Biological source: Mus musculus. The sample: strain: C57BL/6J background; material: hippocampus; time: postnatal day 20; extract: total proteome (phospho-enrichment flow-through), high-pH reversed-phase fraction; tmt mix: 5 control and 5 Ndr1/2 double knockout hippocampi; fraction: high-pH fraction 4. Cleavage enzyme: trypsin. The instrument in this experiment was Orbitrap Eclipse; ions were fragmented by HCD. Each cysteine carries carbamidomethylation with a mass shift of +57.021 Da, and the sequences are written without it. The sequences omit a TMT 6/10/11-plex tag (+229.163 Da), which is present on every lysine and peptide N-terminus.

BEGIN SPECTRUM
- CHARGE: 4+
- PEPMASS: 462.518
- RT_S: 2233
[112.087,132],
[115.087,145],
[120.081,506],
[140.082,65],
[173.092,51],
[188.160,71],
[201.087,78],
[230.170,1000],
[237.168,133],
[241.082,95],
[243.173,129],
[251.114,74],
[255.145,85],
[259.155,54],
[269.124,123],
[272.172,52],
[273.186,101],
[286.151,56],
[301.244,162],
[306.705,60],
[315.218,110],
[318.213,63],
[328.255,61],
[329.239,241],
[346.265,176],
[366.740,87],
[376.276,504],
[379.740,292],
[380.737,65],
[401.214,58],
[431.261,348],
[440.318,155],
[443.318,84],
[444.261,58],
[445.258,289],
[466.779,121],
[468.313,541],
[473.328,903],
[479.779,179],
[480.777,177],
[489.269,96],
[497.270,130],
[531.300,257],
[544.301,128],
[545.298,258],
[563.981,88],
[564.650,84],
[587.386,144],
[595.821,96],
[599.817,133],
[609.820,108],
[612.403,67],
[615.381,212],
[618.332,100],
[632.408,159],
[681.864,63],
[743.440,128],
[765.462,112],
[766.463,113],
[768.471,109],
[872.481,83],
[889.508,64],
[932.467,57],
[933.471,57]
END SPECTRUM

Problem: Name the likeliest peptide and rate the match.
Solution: VRFQEAEERPK
Est. probability: 0.99
Runners-up: -

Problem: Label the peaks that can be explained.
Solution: immonium R-NH3 = 112.09 | immonium F = 120.08 | internal-EA-CO = 173.09 | internal-EA = 201.09 | cleaved tag = 230.17 | y2^2+ = 237.17 | b2^2+ = 243.17 | internal-ER = 286.15 | a1 = 301.24 | y3-NH3^2+ = 306.71 | y3^2+ = 315.22 | b1 = 329.24 | y1 = 376.28 | y4^2+ = 379.74 | b4^2+ = 380.74 | y5^2+ = 444.26 | b5^2+ = 445.26 | b2-NH3 = 468.31 | y2 = 473.33 | y6^2+ = 479.78 | b6^2+ = 480.78 | y7^2+ = 544.30 | b7^2+ = 545.30 | y8-NH3^2+ = 599.82 | b8^2+ = 609.82 | y3-NH3 = 612.40 | b3-NH3 = 615.38 | b3 = 632.41 | y9^2+ = 681.86 | b4-NH3 = 743.44 | b5-NH3 = 872.48 | b5 = 889.51

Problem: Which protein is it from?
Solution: Heat shock protein 105 kDa (Hsph1, Q61699), residues 705 to 715.

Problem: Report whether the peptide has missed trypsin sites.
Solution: 1 missed, following R2.

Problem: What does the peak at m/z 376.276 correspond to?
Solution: Ion y1 is the peak at m/z 376.276: the last residue (K), charge 1+.